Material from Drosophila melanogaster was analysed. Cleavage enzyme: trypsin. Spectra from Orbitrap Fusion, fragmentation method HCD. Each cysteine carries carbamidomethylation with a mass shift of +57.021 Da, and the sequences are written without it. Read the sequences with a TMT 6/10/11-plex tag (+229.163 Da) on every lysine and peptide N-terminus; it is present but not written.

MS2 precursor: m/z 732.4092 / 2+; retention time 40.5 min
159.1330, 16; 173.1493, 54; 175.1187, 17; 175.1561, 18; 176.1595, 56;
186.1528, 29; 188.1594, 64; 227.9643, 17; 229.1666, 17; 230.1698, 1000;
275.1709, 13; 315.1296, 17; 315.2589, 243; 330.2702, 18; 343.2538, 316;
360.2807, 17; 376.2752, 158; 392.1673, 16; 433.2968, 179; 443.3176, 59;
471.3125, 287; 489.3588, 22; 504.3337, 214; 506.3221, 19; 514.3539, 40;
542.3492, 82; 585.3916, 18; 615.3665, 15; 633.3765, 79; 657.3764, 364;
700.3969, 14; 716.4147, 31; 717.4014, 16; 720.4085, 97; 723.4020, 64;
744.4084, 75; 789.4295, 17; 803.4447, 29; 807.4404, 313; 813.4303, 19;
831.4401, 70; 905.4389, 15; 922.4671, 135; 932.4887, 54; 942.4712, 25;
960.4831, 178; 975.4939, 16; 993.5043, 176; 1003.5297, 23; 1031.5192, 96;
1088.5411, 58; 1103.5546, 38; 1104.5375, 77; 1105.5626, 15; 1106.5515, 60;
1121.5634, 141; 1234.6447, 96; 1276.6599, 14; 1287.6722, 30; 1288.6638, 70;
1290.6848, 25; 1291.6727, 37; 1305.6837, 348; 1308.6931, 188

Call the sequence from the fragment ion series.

The precursor appears at m/z 732.4092 with charge 2+; its neutral mass is 1462.804 Da.

From a start of water plus a proton (19.018), the y ions read from the C-terminal end:
y1 376.2752: +357.2574 = K(+229.16)
y2 433.2968: +57.0216 = G
y3 504.3337: +71.0369 = A
y4 633.3765: +129.0428 = E
y5 720.4085: +87.0320 = S
y6 807.4404: +87.0319 = S
y7 922.4671: +115.0267 = D
y8 993.5043: +71.0372 = A
y9 1121.5634: +128.0591 = Q
Taking the last y ion from MH+ leaves 342.25 = L/I with the terminal +229.16

Take a proton (1.007) as the start and read the b series from the N-terminus:
b1 343.2538: +342.2465 = L/I with the terminal +229.16
b2 471.3125: +128.0587 = Q
b3 542.3492: +71.0367 = A
b4 657.3764: +115.0272 = D
b5 744.4084: +87.0320 = S
b6 831.4401: +87.0317 = S
b7 960.4831: +129.0430 = E
b8 1031.5192: +71.0361 = A
b9 1088.5411: +57.0219 = G
How far from the last b ion to MH+ minus water? 357.26 = K(+229.16)

Record: peptide LQADSSEAGK, matched; mass 1462.803 Da, calculated. The steps do not tell L from I, so the letters chosen there are not shown by the ladders.

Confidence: confident, 99%
Fragment ions: 230.1698 = tag ion | 657.3764 = b4 | 343.2538 = b1 | 807.4404 = y6 | 471.3125 = b2 | 315.2589 = a1 | 504.3337 = y3 | 433.2968 = y2 | 960.4831 = b7 | 993.5043 = y8 | 376.2752 = y1 | 1121.5634 = y9 | 922.4671 = y7 | 720.4085 = y5 | 1031.5192 = b8 | 542.3492 = b3 | 633.3765 = y4 | 1104.5375 = y9-17 | 744.4084 = b5 | 831.4401 = b6 | 723.4020 = parent-18^2 | 443.3176 = a2 | 1088.5411 = b9 | 932.4887 = a7 | 514.3539 = a3 | 1103.5546 = y9-18 | 716.4147 = a5 | 803.4447 = a6 | 942.4712 = b7-18 | 1003.5297 = a8 | 813.4303 = b6-18 | 789.4295 = y6-18 | 315.1296 = int(QAD) | 975.4939 = y8-18 | 905.4389 = y7-17 | 615.3665 = y4-18